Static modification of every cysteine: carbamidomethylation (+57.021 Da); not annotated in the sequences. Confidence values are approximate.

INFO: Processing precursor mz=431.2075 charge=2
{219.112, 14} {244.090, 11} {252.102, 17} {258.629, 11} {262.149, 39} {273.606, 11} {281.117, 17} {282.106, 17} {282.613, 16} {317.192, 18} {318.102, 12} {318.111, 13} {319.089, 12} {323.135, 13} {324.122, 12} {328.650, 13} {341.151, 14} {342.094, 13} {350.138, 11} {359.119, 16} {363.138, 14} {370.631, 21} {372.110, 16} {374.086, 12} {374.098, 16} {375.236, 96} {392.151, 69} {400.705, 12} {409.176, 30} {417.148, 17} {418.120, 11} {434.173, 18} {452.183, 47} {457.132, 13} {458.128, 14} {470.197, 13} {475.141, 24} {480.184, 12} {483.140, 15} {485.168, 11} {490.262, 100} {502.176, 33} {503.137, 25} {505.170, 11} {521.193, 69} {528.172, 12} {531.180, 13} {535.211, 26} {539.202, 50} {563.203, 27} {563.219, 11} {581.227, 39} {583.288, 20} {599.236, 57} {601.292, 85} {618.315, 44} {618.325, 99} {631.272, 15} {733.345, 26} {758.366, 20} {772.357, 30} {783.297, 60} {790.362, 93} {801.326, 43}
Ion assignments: {"262.149": "y2", "375.236": "y3", "490.262": "y4", "618.325": "y5", "733.345": "y6", "790.362": "y7", "244.090": "b3", "601.292": "y5-NH3", "772.357": "y7-H2O", "359.119": "int. DQD"}
Plausible peptides:
1) AGDQDLSR - 99%
Modifications: none | Chemical formula: C33H56N12O15 | Calculated mass: 860.3988 Da | Explained intensity: 33% | Bonds covered: 6 of 7 | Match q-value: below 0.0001 | From protein: Heme:hemopexin-binding protein (CCNA_00639, A0A0H3C583) | Protein positions: 357-364 | Organism: Caulobacter vibrioides | Measured neutral mass: 860.400 Da | Stretches of unproven order: S7-R8

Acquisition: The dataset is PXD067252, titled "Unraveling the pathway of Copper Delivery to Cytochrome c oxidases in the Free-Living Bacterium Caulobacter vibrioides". Organism of origin: Caulobacter vibrioides NA1000. Recorded for this sample: strain: NA1000; material: whole cells. Protease for the digest: trypsin. Spectrometer: timsTOF Pro.